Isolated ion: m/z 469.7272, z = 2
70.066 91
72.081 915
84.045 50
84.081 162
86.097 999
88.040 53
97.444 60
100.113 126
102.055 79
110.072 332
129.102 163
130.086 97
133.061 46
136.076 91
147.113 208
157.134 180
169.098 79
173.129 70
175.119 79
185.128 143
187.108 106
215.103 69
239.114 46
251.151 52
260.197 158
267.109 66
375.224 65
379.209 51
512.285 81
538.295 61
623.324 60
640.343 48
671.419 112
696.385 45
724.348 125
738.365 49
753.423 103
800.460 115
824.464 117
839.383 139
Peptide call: VDGEYDLK
How sure: 99%
Formula: C41H63N9O16
Calculated monoisotopic mass: 937.4393 Da
Precursor error: +0.6 ppm
Share of listed intensity explained: 61%
Bond coverage: 5 of 7
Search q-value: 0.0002
Observed mass: 937.440 Da
Peak annotations:
- 72.081: V immonium
- 84.045: E-18 immonium
- 84.081: K-17 immonium
- 86.097: L/I immonium
- 88.040: D immonium
- 102.055: E immonium
- 129.102: y1-18
- 130.086: y1-17
- 136.076: Y immonium
- 147.113: y1
- 187.108: a2
- 215.103: b2
- 260.197: y2
- 375.224: y3
- 724.348: y6
- 839.383: y7

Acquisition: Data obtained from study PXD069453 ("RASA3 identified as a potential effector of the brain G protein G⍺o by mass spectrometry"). The sample was sourced from Mus musculus. Experimental condition: material: whole brain lysate immunoprecipitate; treatment: control IgG IP; extract: gel plug in-gel tryptic digest. The peptides come from proteins digested with trypsin. The peptide ions were fragmented by HCD; the mass spectrometer was Q Exactive Plus.